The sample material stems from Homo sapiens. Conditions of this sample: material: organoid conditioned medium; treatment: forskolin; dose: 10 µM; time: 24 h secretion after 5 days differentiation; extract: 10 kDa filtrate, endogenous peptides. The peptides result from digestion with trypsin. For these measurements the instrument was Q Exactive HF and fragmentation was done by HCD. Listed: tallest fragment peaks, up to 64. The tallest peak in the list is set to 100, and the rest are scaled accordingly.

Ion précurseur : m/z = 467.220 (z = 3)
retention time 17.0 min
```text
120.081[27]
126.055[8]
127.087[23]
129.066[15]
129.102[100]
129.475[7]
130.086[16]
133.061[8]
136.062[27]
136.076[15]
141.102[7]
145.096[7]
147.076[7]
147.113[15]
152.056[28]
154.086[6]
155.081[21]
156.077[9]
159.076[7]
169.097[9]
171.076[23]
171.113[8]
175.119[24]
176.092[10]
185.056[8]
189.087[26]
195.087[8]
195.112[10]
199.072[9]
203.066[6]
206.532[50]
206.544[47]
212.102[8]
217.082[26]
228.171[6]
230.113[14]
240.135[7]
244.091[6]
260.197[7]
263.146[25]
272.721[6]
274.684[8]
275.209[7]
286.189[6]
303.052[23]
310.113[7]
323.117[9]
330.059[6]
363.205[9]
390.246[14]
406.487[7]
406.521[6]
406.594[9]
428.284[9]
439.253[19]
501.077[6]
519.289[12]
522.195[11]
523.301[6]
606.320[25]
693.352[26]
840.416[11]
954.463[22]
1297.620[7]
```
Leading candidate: TDTQNFSSESKR
How sure: 99%
Other contenders: nothing close
Mods: none | Matched intensity: 24% | Cleavages seen: 8 of 11 | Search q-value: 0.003 | From protein: Insulin-like growth factor-binding protein 3 (IGFBP3, P17936) | Species: Homo sapiens | Residues the ladder does not order: T1-D2, T3-Q4, S10-K11
Annotation: 120.081 immonium F | 175.119 y_1 | 189.087 a_2 | 199.072 b_2-H2O | 217.082 b_2 | 286.189 y_2-NH3 | 390.246 y_3 | 519.289 y_4 | 606.320 y_5 | 693.352 y_6 | 840.416 y_7 | 954.463 y_8